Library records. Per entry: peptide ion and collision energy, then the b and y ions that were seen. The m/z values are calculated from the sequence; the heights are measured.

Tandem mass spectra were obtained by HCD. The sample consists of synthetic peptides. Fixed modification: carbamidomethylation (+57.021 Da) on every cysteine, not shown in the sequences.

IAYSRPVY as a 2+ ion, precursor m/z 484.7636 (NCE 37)
784.40 : 1000 <y6+>; 855.44 : 880 <y7+>; 621.34 : 450 <y5+>; 185.13 : 210 <b2+>; 378.20 : 160 <y3+>; 182.08 : 50 <y1+>; 534.30 : 50 <y4+>; 435.22 : 30 <b4+>
281.15 : 20 <y2+>; 591.32 : 20 <b5+>

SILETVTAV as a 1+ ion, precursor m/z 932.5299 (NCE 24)
643.37 : 1000 <b6+>; 744.41 : 878 <b7+>; 815.45 : 878 <b8+>; 544.30 : 732 <b5+>; 443.25 : 463 <b4+>; 490.29 : 244 <y5+>; 314.21 : 171 <b3+>; 619.33 : 146 <y6+>
290.17 : 122 <y3+>; 732.41 : 122 <y7+>; 201.12 : 98 <b2+>; 389.24 : 73 <y4+>

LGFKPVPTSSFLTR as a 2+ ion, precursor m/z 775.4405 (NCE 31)
1104.60 : 1000 <y10+>; 908.48 : 320 <y8+>; 276.17 : 150 <y2+>; 616.85 : 80 <y11++>; 642.40 : 60 <b6+>; 1007.55 : 50 <y9+>; 318.18 : 40 <b3+>; 446.28 : 30 <b4+>
454.75 : 30 <y8++>; 171.11 : 20 <b2+>; 175.12 : 20 <y1+>; 543.33 : 20 <b5+>; 1232.70 : 20 <y11+>; 718.90 : 10 <y13++>

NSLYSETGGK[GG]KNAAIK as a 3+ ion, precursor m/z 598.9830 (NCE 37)
659.36 : 1000 <y12++>; 147.11 : 820 <y1+>; 740.89 : 780 <y13++>; 202.08 : 680 <b2+>; 551.32 : 580 <y10++>; 1000.59 : 560 <y9+>; 260.20 : 520 <y2+>; 315.17 : 450 <b3+>
1101.64 : 430 <y10+>; 644.41 : 260 <y6+>; 331.23 : 250 <y3+>; 797.43 : 250 <y14++>; 500.80 : 220 <y9++>; 943.57 : 200 <y8+>; 1317.71 : 180 <y12+>; 516.31 : 170 <y5+>
472.29 : 150 <y8++>; 615.84 : 150 <y11++>; 1230.68 : 140 <y11+>; 402.27 : 90 <y4+>; 886.55 : 80 <y7+>

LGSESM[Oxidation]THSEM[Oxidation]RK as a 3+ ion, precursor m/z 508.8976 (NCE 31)
706.30 : 1000 <y12++>; 677.79 : 410 <y11++>; 569.75 : 220 <y9++>; 171.11 : 180 <b2+>; 634.27 : 100 <y10++>; 666.32 : 90 <y5+>; 147.11 : 40 <y1+>; 526.24 : 40 <y8++>
803.38 : 40 <y6+>; 258.14 : 30 <b3+>; 450.25 : 10 <y3+>; 452.72 : 10 <y7++>; 904.43 : 10 <y7+>

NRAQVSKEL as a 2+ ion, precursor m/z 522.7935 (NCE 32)
457.25 : 1000 <b8++>; 656.35 : 770 <b6+>; 784.44 : 590 <b7+>; 569.32 : 560 <b5+>; 470.25 : 210 <b4+>; 389.24 : 90 <y3+>; 476.27 : 70 <y4+>; 132.10 : 50 <y1+>
271.15 : 50 <b2+>; 913.48 : 50 <b8+>; 261.14 : 40 <y2+>; 328.68 : 40 <b6++>; 392.72 : 40 <b7++>; 342.19 : 30 <b3+>; 235.63 : 20 <b4++>; 285.16 : 20 <b5++>
575.34 : 20 <y5+>; 774.44 : 20 <y7+>

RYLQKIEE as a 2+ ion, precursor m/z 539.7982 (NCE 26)
466.27 : 1000 <b7++>; 802.49 : 890 <b6+>; 689.41 : 600 <b5+>; 401.75 : 440 <b6++>; 561.31 : 390 <b4+>; 277.10 : 290 <y2+>; 390.19 : 130 <y3+>; 518.28 : 110 <y4+>
433.26 : 90 <b3+>; 345.21 : 50 <b5++>; 931.54 : 50 <b7+>; 148.06 : 30 <y1+>; 646.34 : 30 <y5+>; 922.49 : 30 <y7+>

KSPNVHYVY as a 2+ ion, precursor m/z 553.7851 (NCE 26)
463.25 : 1000 <b8++>; 413.71 : 820 <b7++>; 891.44 : 390 <y7+>; 663.36 : 300 <b6+>; 826.42 : 270 <b7+>; 978.47 : 230 <y8+>; 332.18 : 210 <b6++>; 281.15 : 200 <y2+>
216.13 : 150 <b2+>; 182.08 : 140 <y1+>; 581.27 : 140 <y4+>; 446.22 : 100 <y7++>; 925.49 : 80 <b8+>; 526.30 : 60 <b5+>; 444.21 : 50 <y3+>; 427.23 : 20 <b4+>
489.74 : 20 <y8++>; 680.34 : 20 <y5+>; 794.38 : 20 <y6+>

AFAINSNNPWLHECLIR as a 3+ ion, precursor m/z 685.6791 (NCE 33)
827.42 : 1000 <y6+>; 219.11 : 760 <b2+>; 290.15 : 570 <b3+>; 1223.64 : 460 <y9+>; 612.32 : 410 <y9++>; 826.90 : 380 <y13++>; 940.50 : 320 <y7+>; 769.88 : 270 <y12++>
918.96 : 220 <y15++>; 690.36 : 210 <y5+>; 175.12 : 190 <y1+>; 561.32 : 150 <y4+>; 883.44 : 150 <y14++>; 726.36 : 90 <y11++>; 1126.58 : 90 <y8+>; 414.21 : 70 <y6++>
669.34 : 70 <y10++>; 1337.68 : 60 <y10+>; 470.76 : 40 <y7++>; 832.39 : 30 <b8+>; 288.20 : 20 <y2+>; 401.29 : 20 <y3+>; 563.79 : 20 <y8++>; 718.35 : 20 <b7+>
403.23 : 10 <b4+>

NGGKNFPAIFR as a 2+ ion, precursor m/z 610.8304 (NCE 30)
864.47 : 1000 <y7+>; 603.36 : 730 <y5+>; 750.43 : 490 <y6+>; 175.12 : 310 <y1+>; 553.81 : 240 <y10++>; 525.30 : 180 <y9++>; 471.23 : 150 <b5+>; 496.79 : 130 <y8++>
322.19 : 120 <y2+>; 172.07 : 100 <b2+>; 357.19 : 100 <b4+>; 618.30 : 90 <b6+>; 229.09 : 50 <b3+>; 992.57 : 50 <y8+>; 1049.59 : 40 <y9+>

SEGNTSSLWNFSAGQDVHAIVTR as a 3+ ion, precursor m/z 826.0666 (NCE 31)
1253.66 : 1000 <y12+>; 1095.59 : 920 <y10+>; 696.42 : 850 <y6+>; 217.08 : 750 <b2+>; 559.36 : 750 <y5+>; 375.24 : 640 <y3+>; 1166.63 : 640 <y11+>; 850.93 : 560 <y15++>
627.33 : 540 <y12++>; 700.87 : 540 <y13++>; 795.48 : 540 <y7+>; 757.89 : 530 <y14++>; 910.51 : 460 <y8+>; 488.32 : 420 <y4+>; 548.30 : 350 <y10++>; 1400.73 : 330 <y13+>
1514.77 : 330 <y14+>; 175.12 : 310 <y1+>; 583.82 : 300 <y11++>; 276.17 : 290 <y2+>; 274.10 : 250 <b3+>; 994.50 : 240 <y18++>; 1038.57 : 200 <y9+>; 348.71 : 190 <y6++>
489.19 : 180 <b5+>; 907.47 : 160 <y16++>; 950.99 : 150 <y17++>; 388.15 : 140 <b4+>; 398.25 : 100 <y7++>; 1700.85 : 80 <y15+>; 455.76 : 70 <y8++>; 1130.56 : 70 <y21++>
519.79 : 50 <y9++>; 663.26 : 40 <b7+>; 1045.03 : 40 <y19++>

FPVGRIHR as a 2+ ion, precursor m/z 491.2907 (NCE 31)
175.12 : 1000 <y1+>; 417.76 : 610 <y7++>; 807.46 : 610 <b7+>; 245.13 : 200 <b2+>; 557.32 : 130 <b5+>; 425.26 : 100 <y3+>; 319.70 : 40 <y5++>; 344.20 : 40 <b3+>
638.38 : 40 <y5+>; 737.45 : 40 <y6+>; 404.23 : 20 <b7++>